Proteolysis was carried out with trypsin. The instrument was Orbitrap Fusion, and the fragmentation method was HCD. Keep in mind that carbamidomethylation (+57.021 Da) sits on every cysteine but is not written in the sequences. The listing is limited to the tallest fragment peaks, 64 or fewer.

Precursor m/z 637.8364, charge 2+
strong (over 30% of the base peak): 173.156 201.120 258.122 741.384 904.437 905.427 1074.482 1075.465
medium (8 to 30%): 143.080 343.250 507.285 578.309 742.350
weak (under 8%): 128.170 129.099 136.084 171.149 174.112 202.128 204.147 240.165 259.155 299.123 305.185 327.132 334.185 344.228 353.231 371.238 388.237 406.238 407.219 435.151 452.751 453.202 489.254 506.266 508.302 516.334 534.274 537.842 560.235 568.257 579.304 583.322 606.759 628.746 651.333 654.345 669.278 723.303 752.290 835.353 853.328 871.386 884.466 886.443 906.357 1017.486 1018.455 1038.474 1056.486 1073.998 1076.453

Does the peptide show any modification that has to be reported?
No.

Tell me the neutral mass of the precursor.
1273.658 Da, where the mass equals 2 times (m/z − 1.00728).

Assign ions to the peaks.
ion	m/z
y3 +TGK	305.185
y4 +T	406.238
y5 +T	507.285
y6 +A	578.309
y7 +Y	741.384
y8 +Y	904.437
y9 +I	1017.486
b2 +TV	201.120
b4 +GI	371.238
b5 +Y	534.274
y1-H2O	129.099
y5-H2O	489.254
y8-H2O	886.443
b4-H2O	353.231
y6 iso1	579.304
y8 iso1	905.427

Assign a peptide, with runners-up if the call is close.
TVGIYYATTTGK [99%]

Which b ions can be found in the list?
b2, b4 and b5.

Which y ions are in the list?
y3, y4, y5, y6, y7, y8 and y9.